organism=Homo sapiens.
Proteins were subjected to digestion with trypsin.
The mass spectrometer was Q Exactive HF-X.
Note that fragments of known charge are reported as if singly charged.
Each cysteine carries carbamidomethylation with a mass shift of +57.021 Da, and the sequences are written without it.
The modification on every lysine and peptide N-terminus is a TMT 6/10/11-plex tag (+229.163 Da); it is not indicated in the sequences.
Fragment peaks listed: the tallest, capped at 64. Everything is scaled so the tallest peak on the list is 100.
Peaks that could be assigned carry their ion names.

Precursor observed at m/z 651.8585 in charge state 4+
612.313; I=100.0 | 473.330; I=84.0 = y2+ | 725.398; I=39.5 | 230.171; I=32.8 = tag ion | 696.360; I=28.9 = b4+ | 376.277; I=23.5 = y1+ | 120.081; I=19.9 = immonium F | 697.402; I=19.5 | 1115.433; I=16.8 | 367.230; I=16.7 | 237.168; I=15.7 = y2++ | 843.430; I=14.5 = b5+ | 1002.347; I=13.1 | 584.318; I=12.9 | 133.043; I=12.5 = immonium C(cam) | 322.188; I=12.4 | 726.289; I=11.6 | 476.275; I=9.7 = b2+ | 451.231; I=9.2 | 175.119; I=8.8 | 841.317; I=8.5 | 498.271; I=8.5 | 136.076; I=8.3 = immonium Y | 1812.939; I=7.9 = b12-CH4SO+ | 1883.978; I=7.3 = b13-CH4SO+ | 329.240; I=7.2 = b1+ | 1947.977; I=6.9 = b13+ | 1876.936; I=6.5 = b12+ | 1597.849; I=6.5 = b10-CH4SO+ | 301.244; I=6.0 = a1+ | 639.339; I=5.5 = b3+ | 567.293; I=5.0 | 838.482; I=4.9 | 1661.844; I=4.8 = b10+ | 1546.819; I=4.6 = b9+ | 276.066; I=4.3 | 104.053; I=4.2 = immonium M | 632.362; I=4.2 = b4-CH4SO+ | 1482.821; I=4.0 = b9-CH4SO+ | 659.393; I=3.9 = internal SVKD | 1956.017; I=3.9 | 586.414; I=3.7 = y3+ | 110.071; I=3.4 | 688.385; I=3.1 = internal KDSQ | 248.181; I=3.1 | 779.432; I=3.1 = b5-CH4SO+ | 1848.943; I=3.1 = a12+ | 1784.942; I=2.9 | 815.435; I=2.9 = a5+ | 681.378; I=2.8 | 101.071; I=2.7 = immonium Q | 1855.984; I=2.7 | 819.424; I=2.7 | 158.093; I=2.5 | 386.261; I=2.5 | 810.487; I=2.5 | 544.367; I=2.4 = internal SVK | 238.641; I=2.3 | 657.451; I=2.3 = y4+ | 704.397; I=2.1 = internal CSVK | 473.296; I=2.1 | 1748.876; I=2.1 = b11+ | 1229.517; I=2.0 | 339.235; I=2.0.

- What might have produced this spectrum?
  VM(ox)YGFCSVKDSQAALPK
Probability: 99%

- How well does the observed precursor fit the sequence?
  The theoretical m/z is 651.8588, which gives an error of -0.4 ppm.